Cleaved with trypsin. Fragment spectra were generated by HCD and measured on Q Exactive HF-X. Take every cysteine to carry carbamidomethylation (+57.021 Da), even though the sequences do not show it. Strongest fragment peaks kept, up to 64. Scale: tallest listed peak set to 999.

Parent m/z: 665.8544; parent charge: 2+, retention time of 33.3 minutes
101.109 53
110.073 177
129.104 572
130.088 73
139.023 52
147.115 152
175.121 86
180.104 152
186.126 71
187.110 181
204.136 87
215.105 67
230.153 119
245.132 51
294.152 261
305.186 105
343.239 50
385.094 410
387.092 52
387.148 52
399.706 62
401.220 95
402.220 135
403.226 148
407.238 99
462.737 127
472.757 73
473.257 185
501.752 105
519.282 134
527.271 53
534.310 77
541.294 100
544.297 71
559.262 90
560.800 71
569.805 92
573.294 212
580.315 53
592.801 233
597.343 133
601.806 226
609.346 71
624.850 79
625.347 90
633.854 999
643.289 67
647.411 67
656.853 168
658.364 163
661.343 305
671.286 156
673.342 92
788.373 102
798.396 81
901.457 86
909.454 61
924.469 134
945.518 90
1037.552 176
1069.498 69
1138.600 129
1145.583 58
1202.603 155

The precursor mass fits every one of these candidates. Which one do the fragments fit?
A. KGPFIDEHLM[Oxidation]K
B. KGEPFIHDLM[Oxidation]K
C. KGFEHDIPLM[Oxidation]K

A: KGPFIDEHLM[Oxidation]K.

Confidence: 99%
Peak labels:
| m/z | ion |
|---|---|
| 633.854 | precursor-CH4SO^2+ |
| 129.104 | y1-H2O |
| 294.152 | y2 |
| 592.801 | b10^2+ |
| 601.806 | y10^2+ |
| 573.294 | y9^2+ |
| 110.073 | immonium H |
| 1037.552 | b9 |
| 656.853 | precursor-H2O^2+ |
| 658.364 | b6 |
| 1202.603 | y10 |
| 147.115 | y1 |
| 924.469 | b8 |
| 519.282 | b9^2+ |
| 1138.600 | y10-CH4SO |
| 462.737 | b8^2+ |
| 230.153 | y2-CH4SO |
| 788.373 | y6 |
| 541.294 | y9-CH4SO^2+ |
| 407.238 | y3 |
| 673.342 | y5 |
| 569.805 | y10-CH4SO^2+ |
| 901.457 | y7 |
| 130.088 | y1-NH3 |
| 544.297 | y4 |
| 609.346 | y5-CH4SO |
| 186.126 | b2 |
| 1145.583 | y9 |
| 527.271 | y4-NH3 |
| 101.109 | a1 |
| 343.239 | y3-CH4SO |